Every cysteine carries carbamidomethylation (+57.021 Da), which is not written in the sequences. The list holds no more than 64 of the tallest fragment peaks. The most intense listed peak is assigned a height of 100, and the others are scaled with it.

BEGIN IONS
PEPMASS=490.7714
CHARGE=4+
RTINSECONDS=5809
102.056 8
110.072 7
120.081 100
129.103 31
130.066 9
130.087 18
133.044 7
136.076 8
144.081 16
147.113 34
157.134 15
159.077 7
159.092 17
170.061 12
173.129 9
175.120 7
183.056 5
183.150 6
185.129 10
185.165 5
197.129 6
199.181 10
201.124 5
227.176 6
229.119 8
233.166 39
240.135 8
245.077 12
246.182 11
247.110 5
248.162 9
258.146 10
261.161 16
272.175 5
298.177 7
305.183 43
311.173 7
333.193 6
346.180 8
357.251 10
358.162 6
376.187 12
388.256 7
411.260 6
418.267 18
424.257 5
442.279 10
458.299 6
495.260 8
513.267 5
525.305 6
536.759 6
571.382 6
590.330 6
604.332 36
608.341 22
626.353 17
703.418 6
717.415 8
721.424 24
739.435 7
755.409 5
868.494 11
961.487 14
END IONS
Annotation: 147.113: y1; 248.162: y2; 305.183: y3; 418.267: y4; 604.332: y6; 717.415: y7; 961.487: y9; 258.146: b2; 513.267: b5; 626.353: b6; 739.435: b7; 129.103: y1-H2O; 130.087: y1-NH3; 201.124: y4-NH3++; 240.135: b2-H2O; 311.173: b3-H2O; 495.260: b5-H2O; 608.341: b6-H2O; 721.424: b7-H2O; 868.494: b8-H2O; 102.056: a1; 157.134: int(AI-CO); 159.077: int(GT); 185.129: int(AI); 199.181: int(II-CO); 227.176: int(II); 229.119: int(ID); 233.166: int(IF-CO); 245.077: int(DE); 261.161: int(IF); 298.177: int(PSI); 358.162: int(IDE); 376.187: int(FID); 411.260: int(PSII); 120.081: F immonium
ID: EKAPSIIFIDELDAIGTK, probability 0.99
Mods: none | Elemental formula: C89H146N20O29 | Mass error: +0.0 ppm | Intensity explained: 73% | Bonds covered: 11 of 17 | Species: Homo sapiens | Precursor neutral mass: 1959.056 Da | Order taken from the database: E1-K2, A3-S5, F8-I9, D10-E11, D13-A14

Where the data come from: Sample species: Homo sapiens. Conditions of this sample: material: bladder tissue; method: LC-MS/MS, Q Exactive HF. The proteins had been digested by trypsin. Fragmentation was carried out by HCD.